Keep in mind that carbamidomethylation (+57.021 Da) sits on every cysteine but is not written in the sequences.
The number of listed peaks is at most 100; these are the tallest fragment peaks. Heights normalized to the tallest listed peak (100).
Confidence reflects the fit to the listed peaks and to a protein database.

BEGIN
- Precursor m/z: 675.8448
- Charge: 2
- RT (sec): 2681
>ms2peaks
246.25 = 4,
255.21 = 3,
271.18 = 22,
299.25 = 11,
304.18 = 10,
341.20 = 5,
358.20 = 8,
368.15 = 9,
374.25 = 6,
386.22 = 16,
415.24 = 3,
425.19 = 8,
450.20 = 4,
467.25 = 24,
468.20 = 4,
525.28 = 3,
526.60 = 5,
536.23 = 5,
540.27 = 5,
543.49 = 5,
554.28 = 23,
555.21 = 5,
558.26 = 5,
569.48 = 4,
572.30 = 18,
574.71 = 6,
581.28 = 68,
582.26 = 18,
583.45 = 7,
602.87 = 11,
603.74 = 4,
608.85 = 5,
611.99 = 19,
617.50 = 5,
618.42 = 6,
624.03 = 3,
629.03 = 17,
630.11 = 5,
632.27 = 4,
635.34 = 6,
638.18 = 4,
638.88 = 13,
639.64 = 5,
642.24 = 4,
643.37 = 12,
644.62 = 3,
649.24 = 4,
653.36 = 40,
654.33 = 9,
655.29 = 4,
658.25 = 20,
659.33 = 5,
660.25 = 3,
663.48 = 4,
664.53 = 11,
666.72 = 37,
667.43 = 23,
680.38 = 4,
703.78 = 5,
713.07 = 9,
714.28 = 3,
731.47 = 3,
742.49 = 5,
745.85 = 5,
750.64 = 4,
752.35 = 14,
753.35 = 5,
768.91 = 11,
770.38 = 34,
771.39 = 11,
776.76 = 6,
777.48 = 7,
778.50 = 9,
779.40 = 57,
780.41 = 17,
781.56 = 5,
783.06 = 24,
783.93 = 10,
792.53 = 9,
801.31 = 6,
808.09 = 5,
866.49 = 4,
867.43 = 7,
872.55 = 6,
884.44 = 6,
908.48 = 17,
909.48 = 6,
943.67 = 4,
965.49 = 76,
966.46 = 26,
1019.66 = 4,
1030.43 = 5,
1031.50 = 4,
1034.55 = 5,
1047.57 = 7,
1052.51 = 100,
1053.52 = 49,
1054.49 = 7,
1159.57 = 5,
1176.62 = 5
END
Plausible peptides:
1) GAGLSGEVVNYER (0.99)
PTMs: none
Chemical formula: C57H91N17O21
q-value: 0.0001
Observed mass: 1349.675 Da
Stretches of unproven order: G1-A2, G3-L4
Peak identities: 1052.51 -> y(9); 965.49 -> y(8); 581.28 -> y(4); 779.40 -> y(6); 1053.52 -> y(9) isotope; 653.36 -> b(8)-H2O; 666.72 -> precursor-H2O^2+; 770.38 -> b(9); 966.46 -> y(8) isotope; 467.25 -> y(3); 554.28 -> b(7)-H2O; 271.18 -> a(4); 611.99 -> y(11)^2+; 572.30 -> b(7); 582.26 -> y(4) isotope; 780.41 -> y(6) isotope; 908.48 -> y(7); 386.22 -> b(5); 752.35 -> b(9)-H2O; 643.37 -> a(8); 299.25 -> b(4); 771.39 -> b(9) isotope; 602.87 -> y(11)-H2O^2+; 304.18 -> y(2); 368.15 -> b(5)-H2O; 654.33 -> b(8)-H2O isotope; 425.19 -> b(6)-H2O; 358.20 -> a(5); 867.43 -> b(10)-NH3; 1047.57 -> b(11); 884.44 -> b(10); 909.48 -> y(7) isotope; 1159.57 -> b(12)-NH3; 1034.55 -> y(9)-H2O; 753.35 -> b(9)-H2O isotope; 555.21 -> b(7)-H2O isotope; 1030.43 -> b(11)-NH3; 1176.62 -> b(12); 450.20 -> y(3)-NH3; 468.20 -> y(3) isotope; 680.38 -> y(5); 1031.50 -> b(11)-NH3 isotope; 866.49 -> b(10)-H2O; 415.24 -> a(6)

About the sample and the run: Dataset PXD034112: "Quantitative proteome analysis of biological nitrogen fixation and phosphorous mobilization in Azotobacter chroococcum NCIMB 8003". Sample details: organism: Azotobacter chroococcum; strain: NCIMB 8003; material: cells. Digestion of the proteins employed trypsin. Which instrument and fragmentation? Orbitrap Fusion and CID. The fragment scans are low resolution (about ±0.5 m/z).